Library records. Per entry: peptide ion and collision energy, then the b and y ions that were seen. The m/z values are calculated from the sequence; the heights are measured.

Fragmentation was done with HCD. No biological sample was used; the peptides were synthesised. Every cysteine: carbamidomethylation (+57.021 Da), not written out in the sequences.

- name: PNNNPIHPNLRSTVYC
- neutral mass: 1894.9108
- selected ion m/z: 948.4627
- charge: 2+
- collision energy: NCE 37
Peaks
• 179.048, 22 = y1+
• 212.103, 29 = b2+
• 326.146, 23 = b3+
• 342.112, 13 = y2+
• 440.189, 24 = b4+
• 537.242, 14 = b5+
• 623.803, 4 = y10++
• 650.326, 6 = b6+
• 728.872, 4 = y12++
• 785.361, 5 = y6+
• 787.385, 9 = b7+
• 898.445, 4 = y7+
• 1012.488, 9 = y8+
• 1109.541, 100 = y9+
• 1111.564, 12 = b10+
• 1246.600, 34 = y10+
• 1456.737, 17 = y12+

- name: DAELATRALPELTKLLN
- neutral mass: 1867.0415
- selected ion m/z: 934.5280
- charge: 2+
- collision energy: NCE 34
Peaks
• 133.061, 6 = y1+
• 187.071, 10 = b2+
• 246.145, 6 = y2+
• 316.114, 20 = b3+
• 359.229, 3 = y3+
• 414.714, 2 = b8++
• 429.198, 6 = b4+
• 471.256, 2 = b9++
• 487.324, 14 = y4+
• 500.235, 4 = b5+
• 519.783, 1 = b10++
• 584.304, 3 = b11++
• 588.372, 8 = y5+
• 640.846, 4 = b12++
• 691.370, 6 = b13++
• 701.456, 3 = y6+
• 755.417, 2 = b14++
• 757.384, 7 = b7+
• 776.975, 2 = y14++
• 811.959, 100 = b15++
• 828.421, 10 = b8+
• 868.501, 34 = b16++
• 877.015, 3 = y16++
• 927.551, 9 = y8+
• 941.505, 93 = b9+
• 1038.558, 2 = b10+
• 1167.600, 32 = b11+
• 1280.684, 26 = b12+
• 1381.732, 22 = b13+
• 1509.827, 2 = b14+

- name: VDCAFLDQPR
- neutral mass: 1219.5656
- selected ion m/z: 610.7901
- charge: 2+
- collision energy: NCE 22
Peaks
• 175.119, 3 = y1+
• 215.103, 21 = b2+
• 272.172, 45 = y2+
• 375.133, 43 = b3+
• 400.230, 29 = y3+
• 446.170, 27 = b4+
• 503.742, 100 = y8++
• 515.257, 63 = y4+
• 561.256, 16 = y9++
• 593.239, 26 = b5+
• 628.341, 80 = y5+
• 706.323, 13 = b6+
• 775.410, 84 = y6+
• 821.350, 6 = b7+
• 846.447, 41 = y7+
• 949.408, 8 = b8+
• 1006.477, 18 = y8+
• 1121.504, 8 = y9+

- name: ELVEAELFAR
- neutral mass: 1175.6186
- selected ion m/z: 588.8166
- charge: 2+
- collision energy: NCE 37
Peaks
• 175.119, 26 = y1+
• 243.134, 59 = b2+
• 246.156, 14 = y2+
• 342.202, 4 = b3+
• 393.224, 21 = y3+
• 471.245, 1 = b4+
• 506.309, 43 = y4+
• 542.282, 2 = b5+
• 635.351, 36 = y5+
• 706.388, 88 = y6+
• 835.431, 100 = y7+
• 934.499, 58 = y8+
• 1047.583, 1 = y9+

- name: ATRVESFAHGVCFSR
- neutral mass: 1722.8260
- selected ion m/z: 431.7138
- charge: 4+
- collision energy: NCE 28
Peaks
• 165.100, 1 = b3++
• 173.092, 4 = b2+
• 175.119, 9 = y1+
• 262.151, 12 = y2+
• 279.156, 3 = b5++
• 285.129, 3 = y4++
• 322.672, 1 = b6++
• 329.193, 9 = b3+
• 389.850, 1 = y10+++
• 409.219, 16 = y3+
• 428.262, 7 = b4+
• 431.703, 37 = y7++
• 467.222, 14 = y8++
• 500.254, 1 = b9++
• 517.921, 25 = y13+++
• 528.765, 11 = b10++
• 540.756, 12 = y9++
• 551.604, 100 = y14+++
• 557.304, 8 = b5+
• 569.250, 15 = y4+
• 578.299, 7 = b11++
• 584.272, 31 = y10++
• 644.336, 5 = b6+
• 648.793, 5 = y11++
• 658.314, 3 = b12++
• 668.318, 6 = y5+
• 698.327, 2 = y12++
• 725.340, 32 = y6+
• 791.405, 9 = b7+
• 862.399, 6 = y7+
• 933.436, 2 = y8+

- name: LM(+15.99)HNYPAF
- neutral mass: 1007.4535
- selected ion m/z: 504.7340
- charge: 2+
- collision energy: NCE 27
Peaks
• 166.086, 77 = y1+
• 237.123, 8 = y2+
• 261.127, 1 = b2+
• 334.176, 44 = y3+
• 338.150, 18 = b5++
• 386.676, 50 = b6++
• 398.186, 5 = b3+
• 422.195, 19 = b7++
• 497.239, 3 = y4+
• 512.229, 18 = b4+
• 611.282, 11 = y5+
• 675.292, 100 = b5+
• 748.341, 2 = y6+
• 772.345, 3 = b6+
• 843.382, 45 = b7+
• 895.377, 3 = y7+

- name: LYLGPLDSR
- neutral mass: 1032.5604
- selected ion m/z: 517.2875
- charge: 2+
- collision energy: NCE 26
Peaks
• 262.151, 12 = y2+
• 277.155, 63 = b2+
• 294.161, 13 = y5++
• 322.672, 2 = y6++
• 377.178, 2 = y3+
• 379.214, 13 = y7++
• 390.239, 7 = b3+
• 447.260, 3 = b4+
• 460.745, 3 = y8++
• 587.315, 27 = y5+
• 644.336, 78 = y6+
• 757.420, 100 = y7+
• 920.484, 9 = y8+

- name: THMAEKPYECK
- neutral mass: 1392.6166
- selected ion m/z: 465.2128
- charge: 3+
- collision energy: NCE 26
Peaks
• 147.113, 6 = y1+
• 221.099, 4 = b4++
• 239.114, 78 = b2+
• 307.143, 21 = y2+
• 348.655, 64 = y5++
• 370.154, 19 = b3+
• 398.195, 5 = b7++
• 412.702, 6 = y6++
• 436.186, 6 = y3+
• 441.191, 14 = b4+
• 477.223, 5 = y7++
• 479.726, 2 = b8++
• 512.742, 21 = y8++
• 544.247, 5 = b9++
• 570.234, 25 = b5+
• 578.262, 100 = y9++
• 599.249, 14 = y4+
• 624.263, 3 = b10++
• 646.792, 6 = y10++
• 696.302, 54 = y5+
• 698.329, 7 = b6+
• 824.397, 4 = y6+
• 953.440, 4 = y7+
• 1024.477, 3 = y8+

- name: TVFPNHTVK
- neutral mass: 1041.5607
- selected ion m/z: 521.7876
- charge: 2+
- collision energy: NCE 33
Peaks
• 147.113, 13 = y1+
• 201.123, 72 = b2+
• 246.181, 3 = y2+
• 299.669, 2 = y5++
• 347.229, 6 = y3+
• 348.192, 40 = b3+
• 421.730, 40 = y7++
• 471.264, 1 = y8++
• 484.288, 17 = y4+
• 598.331, 15 = y5+
• 695.383, 100 = y6+
• 797.394, 1 = b7+
• 842.452, 80 = y7+
• 941.520, 1 = y8+

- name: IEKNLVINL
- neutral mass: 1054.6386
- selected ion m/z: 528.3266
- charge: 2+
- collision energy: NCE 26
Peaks
• 132.102, 19 = y1+
• 243.134, 29 = b2+
• 246.145, 100 = y2+
• 349.216, 10 = b6++
• 359.229, 30 = y3+
• 371.229, 2 = b3+
• 405.758, 6 = b7++
• 458.297, 5 = y4+
• 462.779, 21 = b8++
• 485.272, 7 = b4+
• 598.356, 23 = b5+
• 697.424, 82 = b6+
• 810.508, 85 = b7+
• 813.519, 45 = y7+
• 924.551, 23 = b8+
• 942.562, 29 = y8+

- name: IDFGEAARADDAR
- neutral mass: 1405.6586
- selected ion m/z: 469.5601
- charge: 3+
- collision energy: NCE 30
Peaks
• 175.119, 6 = y1+
• 229.118, 22 = b2+
• 246.156, 100 = y2+
• 361.183, 8 = y3+
• 387.696, 1 = y7++
• 423.215, 9 = y8++
• 487.736, 4 = y9++
• 516.247, 31 = y10++
• 547.247, 2 = y5+
• 581.262, 2 = b11++
• 589.781, 89 = y11++
• 647.295, 82 = y12++

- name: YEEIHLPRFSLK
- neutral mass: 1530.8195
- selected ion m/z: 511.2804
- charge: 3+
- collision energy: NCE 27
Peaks
• 147.113, 7 = y1+
• 293.113, 29 = b2+
• 336.653, 2 = b5++
• 374.229, 5 = y6++
• 422.156, 9 = b3+
• 430.771, 8 = y7++
• 499.301, 32 = y8++
• 555.843, 24 = y9++
• 620.364, 100 = y10++
• 636.822, 7 = b10++
• 672.299, 4 = b5+
• 684.885, 70 = y11++
• 693.364, 9 = b11++
• 747.451, 20 = y6+
• 785.383, 2 = b6+
• 860.535, 7 = y7+
• 997.594, 2 = y8+

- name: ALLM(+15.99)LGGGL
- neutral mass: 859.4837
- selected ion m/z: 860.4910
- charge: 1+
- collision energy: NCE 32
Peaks
• 132.102, 2 = y1+
• 185.128, 35 = b2+
• 189.123, 4 = y2+
• 246.145, 5 = y3+
• 298.213, 83 = b3+
• 303.166, 11 = y4+
• 416.250, 34 = y5+
• 445.248, 100 = b4+
• 558.332, 15 = b5+
• 563.286, 21 = y6+
• 615.353, 6 = b6+
• 672.375, 3 = b7+
• 676.370, 12 = y7+
• 729.396, 9 = b8+

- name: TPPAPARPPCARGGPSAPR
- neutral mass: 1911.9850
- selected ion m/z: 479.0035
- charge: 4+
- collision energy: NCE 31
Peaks
• 199.108, 4 = b2+
• 516.272, 15 = y15+++
• 539.951, 7 = y16+++
• 572.302, 100 = y17+++
• 604.653, 3 = y18+++
• 611.809, 3 = y12++